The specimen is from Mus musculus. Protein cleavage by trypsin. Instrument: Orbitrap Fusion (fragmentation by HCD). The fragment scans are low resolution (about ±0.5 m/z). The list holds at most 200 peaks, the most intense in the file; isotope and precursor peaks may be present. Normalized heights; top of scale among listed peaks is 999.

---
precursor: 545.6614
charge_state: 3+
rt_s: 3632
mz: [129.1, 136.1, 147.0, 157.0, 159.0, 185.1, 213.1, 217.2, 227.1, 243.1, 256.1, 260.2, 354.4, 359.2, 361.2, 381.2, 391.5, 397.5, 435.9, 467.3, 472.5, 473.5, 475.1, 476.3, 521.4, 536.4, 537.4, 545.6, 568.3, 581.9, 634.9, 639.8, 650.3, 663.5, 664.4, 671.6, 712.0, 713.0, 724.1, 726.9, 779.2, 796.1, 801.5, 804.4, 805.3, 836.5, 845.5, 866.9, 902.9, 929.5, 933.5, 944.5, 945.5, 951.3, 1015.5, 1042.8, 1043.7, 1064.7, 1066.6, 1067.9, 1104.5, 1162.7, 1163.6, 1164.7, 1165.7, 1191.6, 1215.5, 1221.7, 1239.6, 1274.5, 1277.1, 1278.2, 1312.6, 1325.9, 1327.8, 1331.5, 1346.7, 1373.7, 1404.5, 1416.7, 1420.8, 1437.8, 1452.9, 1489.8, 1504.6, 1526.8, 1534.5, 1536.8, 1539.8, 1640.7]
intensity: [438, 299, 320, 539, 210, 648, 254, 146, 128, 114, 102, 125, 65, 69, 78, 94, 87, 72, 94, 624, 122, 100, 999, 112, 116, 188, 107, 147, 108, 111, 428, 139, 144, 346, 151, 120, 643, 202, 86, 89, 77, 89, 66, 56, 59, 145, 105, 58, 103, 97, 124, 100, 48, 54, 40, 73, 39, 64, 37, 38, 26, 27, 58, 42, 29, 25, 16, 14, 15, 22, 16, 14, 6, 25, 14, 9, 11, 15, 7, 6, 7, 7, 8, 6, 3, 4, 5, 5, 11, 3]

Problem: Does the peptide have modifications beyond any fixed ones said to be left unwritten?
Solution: No modifications to list.

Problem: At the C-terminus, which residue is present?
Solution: Lysine, K.

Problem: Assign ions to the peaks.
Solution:
y1 +K	147.0
y2 +L	260.2
y3 +V	359.2
y4 +L	472.5
y6 +KA	671.6
y8 +EE	929.5
y9 +L	1042.8
y10^3+ +E	391.5
y11^2+ +P	634.9
y12 +G	1325.9
y12^2+	663.5
y13^2+ +P	712.0
y13^3+	475.1
b2 +LV	213.1
b11	1163.6
y1-H2O	129.1
y2-NH3	243.1
a2	185.1
y9 isotope	1043.7
b11 isotope	1164.7

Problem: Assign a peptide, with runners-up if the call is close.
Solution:
1. LVPGPELEEKALVLK (99%)

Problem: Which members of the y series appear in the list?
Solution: y1, y2, y3, y4, y6, y8, y9, y10, y11, y12 and y13.

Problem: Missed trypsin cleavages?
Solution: The sequence shows 1: after K10.